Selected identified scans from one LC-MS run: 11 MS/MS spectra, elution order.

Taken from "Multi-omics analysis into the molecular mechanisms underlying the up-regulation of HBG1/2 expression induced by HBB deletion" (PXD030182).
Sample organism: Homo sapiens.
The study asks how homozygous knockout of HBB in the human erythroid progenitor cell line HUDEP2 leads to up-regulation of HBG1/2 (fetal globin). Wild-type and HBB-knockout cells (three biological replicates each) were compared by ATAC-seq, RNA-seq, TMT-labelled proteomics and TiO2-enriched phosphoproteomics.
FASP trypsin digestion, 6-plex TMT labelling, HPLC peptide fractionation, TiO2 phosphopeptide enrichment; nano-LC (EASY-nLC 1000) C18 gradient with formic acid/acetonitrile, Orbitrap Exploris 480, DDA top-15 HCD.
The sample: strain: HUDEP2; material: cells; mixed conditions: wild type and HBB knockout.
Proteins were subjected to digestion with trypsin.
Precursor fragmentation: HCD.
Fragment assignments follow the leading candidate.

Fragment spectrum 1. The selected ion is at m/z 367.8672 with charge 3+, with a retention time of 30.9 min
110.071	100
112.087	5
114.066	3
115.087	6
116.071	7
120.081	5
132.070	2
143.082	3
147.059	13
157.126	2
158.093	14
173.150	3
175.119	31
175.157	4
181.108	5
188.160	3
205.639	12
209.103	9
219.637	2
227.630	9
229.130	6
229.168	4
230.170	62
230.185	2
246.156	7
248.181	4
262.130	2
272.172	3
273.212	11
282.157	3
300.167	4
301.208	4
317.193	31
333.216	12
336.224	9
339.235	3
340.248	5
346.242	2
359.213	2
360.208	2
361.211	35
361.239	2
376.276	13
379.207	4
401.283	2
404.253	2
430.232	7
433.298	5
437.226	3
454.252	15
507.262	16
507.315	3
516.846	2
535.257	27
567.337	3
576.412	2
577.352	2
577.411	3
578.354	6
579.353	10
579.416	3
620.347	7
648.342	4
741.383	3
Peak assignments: 110.071 -> immonium H; 112.087 -> immonium R-NH3; 115.087 -> AA-CO internal; 143.082 -> AA internal; 158.093 -> y1-NH3; 175.119 -> y1; 181.108 -> HA-CO internal; 209.103 -> HA internal; 227.630 -> y4++; 229.130 -> y2-NH3; 230.170 -> whole tag; 246.156 -> y2; 300.167 -> y3-NH3; 317.193 -> y3; 333.216 -> a1; 361.211 -> b1; 437.226 -> y4-NH3; 454.252 -> y4; 507.262 -> a2; 535.257 -> b2; 567.337 -> y5; 620.347 -> a3; 648.342 -> b3; 741.383 -> y6
Likeliest peptide: [+229.1629]-MC[+71.0371]LHAAR, 0.90
Protein: ER membrane protein complex subunit 9 (EMC9, Q9Y3B6) | Neutral mass: 1100.580 Da

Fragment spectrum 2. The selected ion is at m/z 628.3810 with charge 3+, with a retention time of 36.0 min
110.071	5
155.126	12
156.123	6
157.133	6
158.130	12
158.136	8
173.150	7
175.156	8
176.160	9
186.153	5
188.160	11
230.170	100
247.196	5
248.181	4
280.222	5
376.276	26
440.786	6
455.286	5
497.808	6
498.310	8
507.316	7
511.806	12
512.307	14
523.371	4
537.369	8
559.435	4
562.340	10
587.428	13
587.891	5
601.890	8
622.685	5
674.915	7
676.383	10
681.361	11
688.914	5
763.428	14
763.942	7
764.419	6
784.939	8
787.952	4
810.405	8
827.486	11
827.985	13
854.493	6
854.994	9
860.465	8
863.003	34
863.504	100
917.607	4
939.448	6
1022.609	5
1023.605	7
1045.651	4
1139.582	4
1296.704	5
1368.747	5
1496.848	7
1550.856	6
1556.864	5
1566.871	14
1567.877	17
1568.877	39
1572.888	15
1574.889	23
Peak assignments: 230.170 -> whole tag; 376.276 -> y1; 507.316 -> y2; 537.369 -> b3++; 559.435 -> a1; 587.428 -> b1; 601.890 -> b4++; 681.361 -> y3; 688.914 -> b5++; 810.405 -> y4; 939.448 -> y5; 1296.704 -> y6
Likeliest peptide: [+229.1629]-K[+229.1629]K[+229.1629]EEC[+71.0371]MK[+229.1629], 0.90
Protein: Structural maintenance of chromosomes protein 3 (SMC3, Q9UQE7) | Neutral mass: 1882.121 Da

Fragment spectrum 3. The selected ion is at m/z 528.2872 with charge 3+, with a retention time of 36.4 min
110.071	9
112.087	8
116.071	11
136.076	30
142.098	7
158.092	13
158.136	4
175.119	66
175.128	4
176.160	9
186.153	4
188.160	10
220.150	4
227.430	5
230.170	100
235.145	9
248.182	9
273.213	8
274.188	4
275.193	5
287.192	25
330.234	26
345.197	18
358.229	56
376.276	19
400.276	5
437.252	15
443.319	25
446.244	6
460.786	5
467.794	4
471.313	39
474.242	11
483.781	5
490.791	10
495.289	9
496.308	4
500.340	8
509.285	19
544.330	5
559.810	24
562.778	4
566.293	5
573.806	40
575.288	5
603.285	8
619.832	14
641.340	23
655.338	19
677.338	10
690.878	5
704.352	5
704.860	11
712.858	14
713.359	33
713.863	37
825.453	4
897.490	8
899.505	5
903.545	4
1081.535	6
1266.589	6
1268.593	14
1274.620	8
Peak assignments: 112.087 -> immonium R-NH3; 136.076 -> immonium Y; 158.092 -> y1-NH3; 175.119 -> y1; 230.170 -> whole tag; 274.188 -> y2; 345.197 -> b1; 437.252 -> y3; 446.244 -> a2; 474.242 -> b2; 490.791 -> y6++; 509.285 -> b5++; 544.330 -> EGK(tmt) internal; 566.293 -> y4; 573.806 -> b6++; 575.288 -> a3; 603.285 -> b3; 619.832 -> y8++; 655.338 -> b7++
Likeliest peptide: (tmt)-DEEGK(tmt)EYVR, 0.99
Mods: a TMT 6/10/11-plex tag on the N-terminus and a TMT 6/10/11-plex tag on K5 | Precursor error: -0.4 ppm | Bonds covered: 7 of 8 | Neutral mass: 1581.840 Da | Stretches of unproven order: G4-K5

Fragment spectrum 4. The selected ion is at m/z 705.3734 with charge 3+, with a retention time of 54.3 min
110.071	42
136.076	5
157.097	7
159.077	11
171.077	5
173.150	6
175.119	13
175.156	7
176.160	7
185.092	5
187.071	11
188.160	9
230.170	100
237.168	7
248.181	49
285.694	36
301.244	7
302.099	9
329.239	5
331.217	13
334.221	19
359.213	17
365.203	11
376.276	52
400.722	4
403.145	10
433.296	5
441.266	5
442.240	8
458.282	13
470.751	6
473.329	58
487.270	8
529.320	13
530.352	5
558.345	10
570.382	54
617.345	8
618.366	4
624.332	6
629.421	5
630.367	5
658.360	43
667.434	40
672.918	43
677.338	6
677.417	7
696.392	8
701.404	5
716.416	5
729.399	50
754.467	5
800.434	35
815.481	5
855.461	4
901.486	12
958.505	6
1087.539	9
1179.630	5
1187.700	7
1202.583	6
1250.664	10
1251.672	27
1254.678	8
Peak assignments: 157.097 -> SP-CO internal; 159.077 -> TG internal; 185.092 -> SP internal; 187.071 -> GE internal; 230.170 -> whole tag; 237.168 -> y2++; 285.694 -> y3++; 302.099 -> GED internal; 331.217 -> a1; 334.221 -> y4++; 359.213 -> b1; 376.276 -> y1; 403.145 -> TGED internal; 458.282 -> b2; 473.329 -> y2; 529.320 -> b3; 570.382 -> y3; 630.367 -> a4; 658.360 -> b4; 667.434 -> y4; 701.404 -> a5; 729.399 -> b5; 754.467 -> y5; 800.434 -> b6; 901.486 -> b7; 958.505 -> b8; 1087.539 -> b9; 1202.583 -> b10
Likeliest peptide: (tmt)-EVAEAATGEDASSPPPK(tmt), 0.99
Mods: a TMT 6/10/11-plex tag on the N-terminus and a TMT 6/10/11-plex tag on K17 | Precursor error: +1.8 ppm | Bonds covered: 15 of 16 | Protein: Synaptic vesicle membrane protein VAT-1 homolog (VAT1, Q99536) | Neutral mass: 2113.098 Da | Stretches of unproven order: A11-S12

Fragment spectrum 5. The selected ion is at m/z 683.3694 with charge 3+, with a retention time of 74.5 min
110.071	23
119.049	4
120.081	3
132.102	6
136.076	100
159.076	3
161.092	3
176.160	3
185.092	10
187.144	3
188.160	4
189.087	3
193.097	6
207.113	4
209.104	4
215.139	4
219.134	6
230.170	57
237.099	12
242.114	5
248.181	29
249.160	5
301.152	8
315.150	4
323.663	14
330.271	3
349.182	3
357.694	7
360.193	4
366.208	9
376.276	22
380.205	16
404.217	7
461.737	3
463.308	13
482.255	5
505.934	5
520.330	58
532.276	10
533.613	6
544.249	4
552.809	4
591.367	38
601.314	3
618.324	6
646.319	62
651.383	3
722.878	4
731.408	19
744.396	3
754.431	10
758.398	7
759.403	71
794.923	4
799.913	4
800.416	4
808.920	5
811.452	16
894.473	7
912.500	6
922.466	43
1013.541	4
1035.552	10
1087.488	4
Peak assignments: 136.076 -> immonium Y; 159.076 -> TG internal; 187.144 -> LT-CO internal; 215.139 -> LT internal; 230.170 -> whole tag; 376.276 -> y1; 404.217 -> b1; 463.308 -> y2; 520.330 -> y3; 532.276 -> b2; 591.367 -> y4; 618.324 -> a3; 646.319 -> b3; 731.408 -> a4; 754.431 -> y5; 759.403 -> b4; 811.452 -> y6; 894.473 -> a5; 912.500 -> y7; 922.466 -> b5; 1013.541 -> y8; 1035.552 -> b6
Likeliest peptide: [+229.1629]-C[+71.0371]QNIYLTTGYAGSK[+229.1629], 0.90
Protein: NF-kappa-B-repressing factor (NKRF, O15226) | Neutral mass: 2047.086 Da

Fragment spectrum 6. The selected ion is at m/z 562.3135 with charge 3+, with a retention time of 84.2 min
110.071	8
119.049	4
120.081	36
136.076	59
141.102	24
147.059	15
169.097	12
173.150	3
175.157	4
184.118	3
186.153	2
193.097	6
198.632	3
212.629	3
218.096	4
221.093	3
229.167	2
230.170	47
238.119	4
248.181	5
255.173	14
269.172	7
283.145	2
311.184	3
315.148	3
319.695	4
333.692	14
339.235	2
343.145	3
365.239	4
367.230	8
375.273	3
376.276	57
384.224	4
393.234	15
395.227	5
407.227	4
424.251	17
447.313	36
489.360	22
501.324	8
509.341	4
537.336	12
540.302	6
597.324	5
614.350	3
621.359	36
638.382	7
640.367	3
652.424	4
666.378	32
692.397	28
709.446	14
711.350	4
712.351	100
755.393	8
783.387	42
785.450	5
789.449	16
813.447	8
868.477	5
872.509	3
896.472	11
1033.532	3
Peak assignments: 120.081 -> immonium F; 136.076 -> immonium Y; 141.102 -> PA-CO internal; 169.097 -> PA internal; 230.170 -> whole tag; 311.184 -> y3++; 343.145 -> PAC[+71.0371] internal; 365.239 -> a1; 376.276 -> y1; 393.234 -> b1; 395.227 -> y5++; 447.313 -> y2; 540.302 -> b2; 597.324 -> b3; 621.359 -> y3; 692.397 -> y4; 712.351 -> b4; 755.393 -> a5; 783.387 -> b5; 789.449 -> y5; 868.477 -> a6; 896.472 -> b6
Likeliest peptide: [+229.1629]-YFGDALPAC[+71.0371]AK[+229.1629], 0.90
Protein: ATP-dependent DNA helicase Q5 (RECQL5, O94762) | Neutral mass: 1683.919 Da
Probable co-eluting peptide: (tmt)-HGLEFYGYIK(tmt), 3+, precursor 562.32. Ions: 424.251 -> b2; 489.360 -> y2; 537.336 -> b3; 652.424 -> y3; 666.378 -> b4; 709.446 -> y4; 813.447 -> b5; 872.509 -> y5; 1033.532 -> b7

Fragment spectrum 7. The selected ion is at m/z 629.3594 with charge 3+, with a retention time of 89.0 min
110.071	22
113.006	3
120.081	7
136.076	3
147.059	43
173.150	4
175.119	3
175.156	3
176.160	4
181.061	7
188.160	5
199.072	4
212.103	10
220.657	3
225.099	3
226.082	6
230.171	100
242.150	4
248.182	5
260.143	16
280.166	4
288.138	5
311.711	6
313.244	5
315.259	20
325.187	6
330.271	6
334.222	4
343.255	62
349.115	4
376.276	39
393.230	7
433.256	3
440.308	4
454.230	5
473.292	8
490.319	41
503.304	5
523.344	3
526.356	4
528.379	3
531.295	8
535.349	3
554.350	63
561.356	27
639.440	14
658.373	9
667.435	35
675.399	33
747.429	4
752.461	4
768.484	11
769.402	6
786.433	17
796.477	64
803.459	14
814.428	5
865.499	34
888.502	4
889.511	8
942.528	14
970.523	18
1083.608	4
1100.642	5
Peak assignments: 212.103 -> PN internal; 230.171 -> whole tag; 242.150 -> IQ internal; 260.143 -> C[+71.0371]I-CO internal; 288.138 -> C[+71.0371]I internal; 315.259 -> a1; 325.187 -> PNL internal; 343.255 -> b1; 376.276 -> y1; 440.308 -> b2; 454.230 -> PNLE internal; 473.292 -> y2-NH3; 490.319 -> y2; 526.356 -> a3; 554.350 -> b3; 561.356 -> y3; 639.440 -> a4; 658.373 -> y4-NH3; 667.435 -> b4; 675.399 -> y4; 768.484 -> a5; 786.433 -> y5-NH3; 796.477 -> b5; 803.459 -> y5; 942.528 -> a6; 970.523 -> b6; 1083.608 -> b7
Likeliest peptide: [+229.1629]-LPNLEC[+71.0371]IQNANK[+229.1629], 0.90
Protein: E3 ubiquitin-protein ligase UBR5 (UBR5, O95071) | Neutral mass: 1885.056 Da

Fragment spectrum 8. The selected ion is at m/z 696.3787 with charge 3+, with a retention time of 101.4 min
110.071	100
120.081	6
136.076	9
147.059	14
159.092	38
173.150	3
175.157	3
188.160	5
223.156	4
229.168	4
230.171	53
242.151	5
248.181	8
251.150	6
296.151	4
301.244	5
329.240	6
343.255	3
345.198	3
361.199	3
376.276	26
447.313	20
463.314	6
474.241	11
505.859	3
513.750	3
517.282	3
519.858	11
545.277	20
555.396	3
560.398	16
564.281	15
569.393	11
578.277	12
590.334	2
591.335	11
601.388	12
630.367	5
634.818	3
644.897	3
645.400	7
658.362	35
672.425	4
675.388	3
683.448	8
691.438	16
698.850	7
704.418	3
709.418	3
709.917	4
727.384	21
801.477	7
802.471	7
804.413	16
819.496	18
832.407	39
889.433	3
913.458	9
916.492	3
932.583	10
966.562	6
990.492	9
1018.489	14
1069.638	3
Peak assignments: 110.071 -> immonium H; 159.092 -> immonium W; 223.156 -> HL-CO internal; 230.171 -> whole tag; 242.151 -> LQ internal; 251.150 -> HL internal; 345.198 -> b1; 376.276 -> y1; 447.313 -> y2; 474.241 -> b2; 517.282 -> a3; 545.277 -> b3; 560.398 -> y3; 578.277 -> b7++; 630.367 -> a4; 634.818 -> b8++; 658.362 -> b4; 691.438 -> y4; 698.850 -> b9++; 802.471 -> y5-NH3; 804.413 -> a5; 819.496 -> y5; 832.407 -> b5; 932.583 -> y6; 990.492 -> a6; 1018.489 -> b6; 1069.638 -> y7
Likeliest peptide: [+229.1629]-DEALC[+71.0371]WHLQMLAK[+229.1629], 0.90
Protein: AP-5 complex subunit beta-1 (AP5B1, Q2VPB7) | Neutral mass: 2086.114 Da

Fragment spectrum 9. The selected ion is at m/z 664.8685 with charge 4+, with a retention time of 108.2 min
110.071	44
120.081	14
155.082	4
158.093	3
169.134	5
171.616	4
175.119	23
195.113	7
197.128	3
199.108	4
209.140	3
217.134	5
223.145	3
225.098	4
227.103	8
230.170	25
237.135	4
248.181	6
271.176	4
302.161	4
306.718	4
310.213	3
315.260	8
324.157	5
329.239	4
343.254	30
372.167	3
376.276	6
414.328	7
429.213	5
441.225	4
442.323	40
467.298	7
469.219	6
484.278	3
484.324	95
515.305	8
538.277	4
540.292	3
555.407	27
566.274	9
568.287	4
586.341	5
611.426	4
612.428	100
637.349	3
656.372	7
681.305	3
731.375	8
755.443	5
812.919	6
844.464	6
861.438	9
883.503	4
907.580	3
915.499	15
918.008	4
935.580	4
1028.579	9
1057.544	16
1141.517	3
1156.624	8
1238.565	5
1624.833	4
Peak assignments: 110.071 -> immonium H; 120.081 -> immonium F; 155.082 -> GP internal; 158.093 -> y1-NH3; 169.134 -> PV-CO internal; 175.119 -> y1; 195.113 -> PP internal; 197.128 -> PV internal; 199.108 -> PE-CO internal; 209.140 -> HV-CO internal; 225.098 -> SH internal; 227.103 -> PE internal; 230.170 -> whole tag; 237.135 -> HV internal; 271.176 -> y2-NH3; 310.213 -> PVL internal; 315.260 -> a1; 324.157 -> PPE internal; 343.254 -> b1; 372.167 -> FSH internal; 414.328 -> a2; 429.213 -> PPFS internal; 442.323 -> b2; 467.298 -> y4-NH3; 469.219 -> PFSH internal; 484.324 -> y4; 555.407 -> b3; 566.274 -> PPFSH internal; 568.287 -> PFSHV internal; 612.428 -> b4; 656.372 -> y6; 755.443 -> y7; 812.919 -> y14++; 861.438 -> y15++; 883.503 -> y8; 907.580 -> a7; 935.580 -> b7; 1057.544 -> y9; 1156.624 -> y10; 1624.833 -> y14
Likeliest peptide: [+229.1629]-LVLGPPEPPFSHVC[+71.0371]QVGDPVLR, 0.90
Protein: Peptide deformylase, mitochondrial (PDF, Q9HBH1) | Neutral mass: 2655.445 Da

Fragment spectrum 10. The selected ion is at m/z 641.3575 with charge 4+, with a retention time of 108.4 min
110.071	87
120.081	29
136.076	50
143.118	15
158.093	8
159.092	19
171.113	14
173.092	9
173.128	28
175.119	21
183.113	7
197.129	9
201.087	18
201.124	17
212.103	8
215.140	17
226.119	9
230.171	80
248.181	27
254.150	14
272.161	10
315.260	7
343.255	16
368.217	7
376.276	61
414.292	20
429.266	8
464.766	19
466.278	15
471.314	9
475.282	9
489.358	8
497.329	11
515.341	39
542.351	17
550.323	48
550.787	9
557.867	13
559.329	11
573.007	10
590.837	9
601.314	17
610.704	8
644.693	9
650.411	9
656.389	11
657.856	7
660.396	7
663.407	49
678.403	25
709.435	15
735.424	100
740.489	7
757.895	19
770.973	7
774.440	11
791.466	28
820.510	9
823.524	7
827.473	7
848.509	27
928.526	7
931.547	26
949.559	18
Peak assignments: 110.071 -> immonium H; 136.076 -> immonium Y; 143.118 -> GI-CO internal; 171.113 -> GI internal; 173.092 -> AT internal; 173.128 -> TV-CO internal; 183.113 -> TV-H2O internal; 197.129 -> IT-H2O internal; 201.087 -> AE internal; 201.124 -> TV internal; 215.140 -> IT internal; 230.171 -> whole tag; 254.150 -> GIT-H2O internal; 272.161 -> GIT internal; 315.260 -> a1; 343.255 -> b1; 376.276 -> y1; 414.292 -> b2; 464.766 -> y5++; 497.329 -> b3-H2O; 515.341 -> b3; 550.323 -> y2; 550.787 -> y7++; 601.314 -> y8++; 650.411 -> a4; 657.856 -> y9++; 660.396 -> b4-H2O; 663.407 -> y3; 678.403 -> b4; 735.424 -> b5; 757.895 -> y11++; 774.440 -> y4-NH3; 791.466 -> y4; 820.510 -> a6; 848.509 -> b6; 928.526 -> y5; 931.547 -> b7-H2O; 949.559 -> b7
Likeliest peptide: [+229.1629]-LATYGITVAELTGDHQLC[+71.0371]K[+229.1629], 0.90
Protein: U5 small nuclear ribonucleoprotein 200 kDa helicase (SNRNP200, O75643) | Neutral mass: 2561.401 Da

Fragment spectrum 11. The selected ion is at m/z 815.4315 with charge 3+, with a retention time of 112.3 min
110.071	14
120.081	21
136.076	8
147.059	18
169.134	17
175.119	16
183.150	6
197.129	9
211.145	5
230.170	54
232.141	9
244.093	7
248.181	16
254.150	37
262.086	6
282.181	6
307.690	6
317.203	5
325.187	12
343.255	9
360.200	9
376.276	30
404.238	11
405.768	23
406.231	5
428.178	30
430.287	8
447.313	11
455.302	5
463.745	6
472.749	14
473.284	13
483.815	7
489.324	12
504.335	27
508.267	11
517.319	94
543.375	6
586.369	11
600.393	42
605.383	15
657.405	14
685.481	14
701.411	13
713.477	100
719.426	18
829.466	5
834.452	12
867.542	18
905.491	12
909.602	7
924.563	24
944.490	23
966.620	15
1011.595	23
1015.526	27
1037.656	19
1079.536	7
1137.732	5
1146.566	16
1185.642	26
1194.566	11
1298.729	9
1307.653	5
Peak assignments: 175.119 -> y1; 230.170 -> whole tag; 232.141 -> y2; 282.181 -> PLA internal; 317.203 -> b1; 360.200 -> y3; 404.238 -> b2; 428.178 -> PSQD internal; 473.284 -> y4; 489.324 -> a3; 517.319 -> b3; 586.369 -> y5; 657.405 -> y6; 829.466 -> b6; 867.542 -> y8; 924.563 -> y9; 944.490 -> b7; 1011.595 -> y10; 1015.526 -> b8; 1146.566 -> b9; 1185.642 -> y11; 1298.729 -> y12
Likeliest peptide: [+229.1629]-SSLPSQDAMLC[+71.0371]SGPLAIIQGR, 0.90
Protein: Protein HIRA (HIRA, P54198) | Neutral mass: 2443.273 Da